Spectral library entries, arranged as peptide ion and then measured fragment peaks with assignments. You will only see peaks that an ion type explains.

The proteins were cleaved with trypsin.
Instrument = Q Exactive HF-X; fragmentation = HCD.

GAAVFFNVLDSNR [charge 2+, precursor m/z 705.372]
101.0727, int 7 a2 / 120.0826, int 19 imm F / 129.0677, int 20 b2 / 143.1198, int 18 internal AV-CO /
171.1150, int 9 internal AV / 175.1216, int 8 y1 / 200.1056, int 100 b3 / 242.1527, int 4 internal AAV /
247.1470, int 5 internal VF / 267.1524, int 7 internal FF-CO / 271.1800, int 36 a4 / 289.1651, int 4 y2 /
295.1484, int 4 internal FF / 299.1754, int 29 b4 / 376.1971, int 33 y3 / 409.1902, int 5 internal FFN /
418.2510, int 11 a5 / 446.2446, int 8 b5 / 491.2269, int 23 y4 / 508.2624, int 3 internal VFFN /
604.3127, int 40 y5 / 703.3834, int 18 y6 / 800.4035, int 4 y7-NH3 / 817.4264, int 40 y7 /
964.4966, int 63 y8 / 1111.5675, int 79 y9 / 1210.6385, int 6 y10
Certainty: 0.99